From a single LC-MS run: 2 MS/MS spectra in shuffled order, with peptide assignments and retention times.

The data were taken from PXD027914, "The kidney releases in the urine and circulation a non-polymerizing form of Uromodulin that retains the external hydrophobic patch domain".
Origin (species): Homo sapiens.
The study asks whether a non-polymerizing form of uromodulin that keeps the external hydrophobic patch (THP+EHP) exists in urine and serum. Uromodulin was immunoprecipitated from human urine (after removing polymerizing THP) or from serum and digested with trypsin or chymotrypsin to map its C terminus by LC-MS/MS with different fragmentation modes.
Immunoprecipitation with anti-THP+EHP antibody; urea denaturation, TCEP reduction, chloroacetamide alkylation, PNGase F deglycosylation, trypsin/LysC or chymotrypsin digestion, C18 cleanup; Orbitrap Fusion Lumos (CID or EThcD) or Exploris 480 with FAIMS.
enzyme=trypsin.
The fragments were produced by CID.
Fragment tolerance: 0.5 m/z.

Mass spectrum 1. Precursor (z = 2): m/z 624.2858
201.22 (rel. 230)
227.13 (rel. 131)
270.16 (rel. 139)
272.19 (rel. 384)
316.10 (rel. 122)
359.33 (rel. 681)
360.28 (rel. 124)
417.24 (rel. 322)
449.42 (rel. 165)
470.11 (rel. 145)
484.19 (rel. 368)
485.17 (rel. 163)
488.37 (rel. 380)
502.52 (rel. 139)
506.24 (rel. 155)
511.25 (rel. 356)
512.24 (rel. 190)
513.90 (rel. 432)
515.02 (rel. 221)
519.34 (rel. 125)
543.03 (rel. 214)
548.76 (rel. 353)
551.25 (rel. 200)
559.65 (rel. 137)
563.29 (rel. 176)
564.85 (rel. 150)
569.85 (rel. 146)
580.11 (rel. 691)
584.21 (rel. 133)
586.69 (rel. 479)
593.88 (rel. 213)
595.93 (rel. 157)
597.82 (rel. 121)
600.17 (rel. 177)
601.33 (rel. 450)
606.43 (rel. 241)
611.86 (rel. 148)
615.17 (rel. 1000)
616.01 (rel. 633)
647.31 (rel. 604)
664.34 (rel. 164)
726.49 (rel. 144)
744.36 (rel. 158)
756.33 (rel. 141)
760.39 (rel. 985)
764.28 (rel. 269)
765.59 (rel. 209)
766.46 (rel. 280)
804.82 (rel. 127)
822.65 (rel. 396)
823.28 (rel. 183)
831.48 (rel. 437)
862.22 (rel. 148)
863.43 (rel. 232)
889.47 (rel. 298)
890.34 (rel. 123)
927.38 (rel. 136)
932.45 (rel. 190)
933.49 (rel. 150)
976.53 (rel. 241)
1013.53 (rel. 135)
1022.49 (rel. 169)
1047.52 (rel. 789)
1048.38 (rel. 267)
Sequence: AEDTALYYCAK
Posterior probability: 99%
Alternatives: none found
Peak assignments:
201.22 (rel. 230) [b2]
227.13 (rel. 131) [unknown]
270.16 (rel. 139) [unknown]
272.19 (rel. 384) [unknown]
316.10 (rel. 122) [b3]
359.33 (rel. 681) [unknown]
360.28 (rel. 124) [unknown]
417.24 (rel. 322) [b4]
449.42 (rel. 165) [unknown]
470.11 (rel. 145) [unknown]
484.19 (rel. 368) [y4]
485.17 (rel. 163) [y4 M+1]
488.37 (rel. 380) [b5]
502.52 (rel. 139) [unknown]
506.24 (rel. 155) [unknown]
511.25 (rel. 356) [unknown]
512.24 (rel. 190) [unknown]
513.90 (rel. 432) [unknown]
515.02 (rel. 221) [unknown]
519.34 (rel. 125) [unknown]
543.03 (rel. 214) [unknown]
548.76 (rel. 353) [unknown]
551.25 (rel. 200) [unknown]
559.65 (rel. 137) [unknown]
563.29 (rel. 176) [unknown]
564.85 (rel. 150) [unknown]
569.85 (rel. 146) [unknown]
580.11 (rel. 691) [unknown]
584.21 (rel. 133) [unknown]
586.69 (rel. 479) [unknown]
593.88 (rel. 213) [unknown]
595.93 (rel. 157) [unknown]
597.82 (rel. 121) [unknown]
600.17 (rel. 177) [unknown]
601.33 (rel. 450) [b6]
606.43 (rel. 241) [unknown]
611.86 (rel. 148) [unknown]
615.17 (rel. 1000) [prec-H2O²⁺]
616.01 (rel. 633) [unknown]
647.31 (rel. 604) [y5]
664.34 (rel. 164) [unknown]
726.49 (rel. 144) [unknown]
744.36 (rel. 158) [unknown]
756.33 (rel. 141) [unknown]
760.39 (rel. 985) [y6]
764.28 (rel. 269) [b7]
765.59 (rel. 209) [unknown]
766.46 (rel. 280) [unknown]
804.82 (rel. 127) [unknown]
822.65 (rel. 396) [unknown]
823.28 (rel. 183) [unknown]
831.48 (rel. 437) [y7]
862.22 (rel. 148) [unknown]
863.43 (rel. 232) [unknown]
889.47 (rel. 298) [unknown]
890.34 (rel. 123) [unknown]
927.38 (rel. 136) [b8]
932.45 (rel. 190) [y8]
933.49 (rel. 150) [unknown]
976.53 (rel. 241) [unknown]
1013.53 (rel. 135) [unknown]
1022.49 (rel. 169) [unknown]
1047.52 (rel. 789) [y9]
1048.38 (rel. 267) [y9 M+1]
RT (min): 38.7

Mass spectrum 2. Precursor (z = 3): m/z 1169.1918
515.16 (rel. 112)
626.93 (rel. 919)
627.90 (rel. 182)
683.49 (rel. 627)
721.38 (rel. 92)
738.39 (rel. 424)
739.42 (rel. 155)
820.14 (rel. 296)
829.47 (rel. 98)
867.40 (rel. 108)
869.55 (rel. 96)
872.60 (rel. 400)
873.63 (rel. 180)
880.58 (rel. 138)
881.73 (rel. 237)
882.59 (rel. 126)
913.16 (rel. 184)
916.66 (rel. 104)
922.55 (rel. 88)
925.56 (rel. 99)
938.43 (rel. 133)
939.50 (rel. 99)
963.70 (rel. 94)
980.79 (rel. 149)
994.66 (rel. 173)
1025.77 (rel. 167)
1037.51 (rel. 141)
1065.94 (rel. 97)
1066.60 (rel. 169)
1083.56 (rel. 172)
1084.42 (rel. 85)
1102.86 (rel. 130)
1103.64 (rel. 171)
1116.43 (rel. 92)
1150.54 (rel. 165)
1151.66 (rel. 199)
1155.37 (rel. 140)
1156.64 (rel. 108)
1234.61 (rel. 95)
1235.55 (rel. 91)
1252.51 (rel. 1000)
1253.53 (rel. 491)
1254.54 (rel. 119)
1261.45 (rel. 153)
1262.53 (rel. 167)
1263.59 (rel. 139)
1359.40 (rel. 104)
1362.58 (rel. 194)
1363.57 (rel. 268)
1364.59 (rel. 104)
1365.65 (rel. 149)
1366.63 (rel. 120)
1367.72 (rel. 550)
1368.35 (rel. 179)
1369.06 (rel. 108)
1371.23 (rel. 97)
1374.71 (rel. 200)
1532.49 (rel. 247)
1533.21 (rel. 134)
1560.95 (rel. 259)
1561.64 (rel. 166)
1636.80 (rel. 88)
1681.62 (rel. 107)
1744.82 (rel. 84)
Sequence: SAVQGPPERDLC(+57.02)GC(+47.98)YSVSSVLPGC(+57.02)AEPWNHGK
Posterior probability: 85%
Alternatives: something unlisted 15%
Peak assignments:
515.16 (rel. 112) [unknown]
626.93 (rel. 919) [y11²⁺]
627.90 (rel. 182) [unknown]
683.49 (rel. 627) [y12²⁺]
721.38 (rel. 92) [y6-NH3]
738.39 (rel. 424) [y6]
739.42 (rel. 155) [y6 M+1]
820.14 (rel. 296) [y15²⁺]
829.47 (rel. 98) [unknown]
867.40 (rel. 108) [y7]
869.55 (rel. 96) [y16²⁺]
872.60 (rel. 400) [unknown]
873.63 (rel. 180) [unknown]
880.58 (rel. 138) [unknown]
881.73 (rel. 237) [unknown]
882.59 (rel. 126) [unknown]
913.16 (rel. 184) [y17²⁺]
916.66 (rel. 104) [unknown]
922.55 (rel. 88) [b9]
925.56 (rel. 99) [b17-H2O²⁺]
938.43 (rel. 133) [y8]
939.50 (rel. 99) [y8 M+1]
963.70 (rel. 94) [unknown]
980.79 (rel. 149) [unknown]
994.66 (rel. 173) [y18²⁺]
1025.77 (rel. 167) [unknown]
1037.51 (rel. 141) [b10]
1065.94 (rel. 97) [unknown]
1066.60 (rel. 169) [unknown]
1083.56 (rel. 172) [unknown]
1084.42 (rel. 85) [unknown]
1102.86 (rel. 130) [unknown]
1103.64 (rel. 171) [unknown]
1116.43 (rel. 92) [unknown]
1150.54 (rel. 165) [b11]
1151.66 (rel. 199) [unknown]
1155.37 (rel. 140) [y10]
1156.64 (rel. 108) [unknown]
1234.61 (rel. 95) [unknown]
1235.55 (rel. 91) [unknown]
1252.51 (rel. 1000) [y11]
1253.53 (rel. 491) [y11 M+1]
1254.54 (rel. 119) [unknown]
1261.45 (rel. 153) [unknown]
1262.53 (rel. 167) [unknown]
1263.59 (rel. 139) [unknown]
1359.40 (rel. 104) [unknown]
1362.58 (rel. 194) [unknown]
1363.57 (rel. 268) [unknown]
1364.59 (rel. 104) [unknown]
1365.65 (rel. 149) [y12]
1366.63 (rel. 120) [y12 M+1]
1367.72 (rel. 550) [b13]
1368.35 (rel. 179) [unknown]
1369.06 (rel. 108) [unknown]
1371.23 (rel. 97) [unknown]
1374.71 (rel. 200) [unknown]
1532.49 (rel. 247) [y27²⁺]
1533.21 (rel. 134) [unknown]
1560.95 (rel. 259) [y28²⁺]
1561.64 (rel. 166) [unknown]
1636.80 (rel. 88) [unknown]
1681.62 (rel. 107) [b15]
1744.82 (rel. 84) [unknown]
RT (min): 93.3